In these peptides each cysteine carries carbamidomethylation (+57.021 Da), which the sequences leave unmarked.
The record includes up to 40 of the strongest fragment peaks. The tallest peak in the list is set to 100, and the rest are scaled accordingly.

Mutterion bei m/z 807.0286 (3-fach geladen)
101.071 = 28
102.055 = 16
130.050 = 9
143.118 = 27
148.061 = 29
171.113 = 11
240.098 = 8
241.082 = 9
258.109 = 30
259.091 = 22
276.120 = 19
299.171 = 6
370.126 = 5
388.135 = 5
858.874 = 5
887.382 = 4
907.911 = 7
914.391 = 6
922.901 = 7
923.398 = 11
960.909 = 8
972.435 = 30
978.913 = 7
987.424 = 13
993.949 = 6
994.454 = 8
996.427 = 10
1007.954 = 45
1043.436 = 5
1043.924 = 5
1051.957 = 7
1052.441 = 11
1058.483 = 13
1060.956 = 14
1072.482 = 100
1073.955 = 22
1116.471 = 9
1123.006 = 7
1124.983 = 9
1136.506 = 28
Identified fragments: y1 at 148.061, y2 at 276.120, y16^2+ at 960.909, y17^2+ at 996.427, y18^2+ at 1060.956, y19^2+ at 1124.983, b2 at 171.113, b3 at 299.171, b16^2+ at 907.911, b17^2+ at 972.435, b18^2+ at 1007.954, b19^2+ at 1072.482, b20^2+ at 1136.506, y1-H2O at 130.050, y2-H2O at 258.109, y2-NH3 at 259.091, y3-NH3 at 388.135, y17-H2O^2+ at 987.424, y18-NH3^2+ at 1052.441, y19-NH3^2+ at 1116.471, a2 at 143.118, imm Q at 101.071, imm E at 102.055
Shortlist:
* GLQEAAEERESAREEEEAEQE 90%
PTMs: none
Elemental formula: C95H151N29O45
Bond coverage: 9 of 20
Taxon: Homo sapiens
Stretches of unproven order: G1-L2, A6-E16

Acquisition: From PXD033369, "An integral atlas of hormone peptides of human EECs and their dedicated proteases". Sample: Homo sapiens. Sample conditions: genotype: wild type. The peptides were not produced by a protease digestion step. Instrument for these spectra: Orbitrap Exploris 480.